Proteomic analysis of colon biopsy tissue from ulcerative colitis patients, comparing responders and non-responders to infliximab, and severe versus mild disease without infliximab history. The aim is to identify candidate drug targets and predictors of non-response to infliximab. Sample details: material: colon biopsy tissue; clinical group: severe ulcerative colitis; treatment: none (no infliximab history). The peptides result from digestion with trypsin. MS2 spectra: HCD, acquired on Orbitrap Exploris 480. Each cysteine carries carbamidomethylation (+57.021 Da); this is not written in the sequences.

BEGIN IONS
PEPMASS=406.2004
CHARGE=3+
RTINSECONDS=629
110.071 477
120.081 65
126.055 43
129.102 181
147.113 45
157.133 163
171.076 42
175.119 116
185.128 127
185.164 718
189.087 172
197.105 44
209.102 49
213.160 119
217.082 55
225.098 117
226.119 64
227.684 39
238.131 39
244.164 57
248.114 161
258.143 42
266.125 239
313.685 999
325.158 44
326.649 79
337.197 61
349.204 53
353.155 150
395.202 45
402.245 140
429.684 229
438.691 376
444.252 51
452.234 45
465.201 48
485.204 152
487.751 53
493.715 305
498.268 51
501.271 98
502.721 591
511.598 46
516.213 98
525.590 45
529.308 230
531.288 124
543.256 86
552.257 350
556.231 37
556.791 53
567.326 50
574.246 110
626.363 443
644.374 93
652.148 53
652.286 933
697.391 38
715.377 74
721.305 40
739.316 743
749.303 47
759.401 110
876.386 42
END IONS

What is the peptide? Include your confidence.
LVGAHSPCYGR (secure)

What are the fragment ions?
[(110.071, "imm(H)"), (175.119, "y1"), (185.164, "a2"), (197.105, "int HS-CO"), (209.102, "int AH"), (213.160, "b2"), (225.098, "int HS"), (266.125, "int GAH"), (326.649, "y5++"), (353.155, "int GAHS"), (395.202, "y3"), (429.684, "y7-H2O++"), (438.691, "y7++"), (465.201, "y8-H2O++"), (493.715, "y9-H2O++"), (502.721, "y9++"), (543.256, "y10-H2O++"), (552.257, "y10++"), (652.286, "y5"), (721.305, "y6-H2O"), (739.316, "y6"), (876.386, "y7")]

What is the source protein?
Scavenger receptor cysteine-rich type 1 protein M160 (CD163L1, Q9NR16), residues 478 to 488.

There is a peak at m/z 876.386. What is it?
At m/z 876.386 the ion is y7, which denotes the last 7 residues (HSPCYGR), charge 1+.